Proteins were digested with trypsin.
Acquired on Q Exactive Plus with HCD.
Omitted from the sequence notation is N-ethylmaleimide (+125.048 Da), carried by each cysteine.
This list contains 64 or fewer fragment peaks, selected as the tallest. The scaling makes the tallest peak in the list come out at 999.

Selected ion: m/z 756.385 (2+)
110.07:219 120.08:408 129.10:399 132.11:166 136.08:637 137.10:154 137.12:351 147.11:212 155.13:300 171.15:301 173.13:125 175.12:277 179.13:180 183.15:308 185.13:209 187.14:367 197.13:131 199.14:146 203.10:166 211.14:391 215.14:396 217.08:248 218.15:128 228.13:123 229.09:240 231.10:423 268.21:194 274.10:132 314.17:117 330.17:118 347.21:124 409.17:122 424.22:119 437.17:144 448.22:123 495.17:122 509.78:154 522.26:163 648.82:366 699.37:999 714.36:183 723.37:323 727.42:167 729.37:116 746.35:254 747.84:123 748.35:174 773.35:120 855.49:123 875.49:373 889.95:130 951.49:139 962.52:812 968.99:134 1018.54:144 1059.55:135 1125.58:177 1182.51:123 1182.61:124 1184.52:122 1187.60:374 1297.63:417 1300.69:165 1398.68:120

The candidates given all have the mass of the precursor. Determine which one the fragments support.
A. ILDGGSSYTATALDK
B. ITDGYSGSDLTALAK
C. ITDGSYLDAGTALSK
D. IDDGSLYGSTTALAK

Candidate B: ITDGYSGSDLTALAK. The matched b and y ions number 2 for A, 10 for B, 8 for C and 3 for D.

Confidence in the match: 99%
Assigned peaks: 962.52 y10, 136.08 immonium Y, 1297.63 y13, 129.10 y1-H2O, 215.14 b2, 875.49 y9, 187.14 a2, 147.11 y1, 1125.58 y11, 437.17 internal TDGY, 274.10 internal TDG, 197.13 b2-H2O, 218.15 y2, 1182.61 y12, 1398.68 y14, 330.17 b3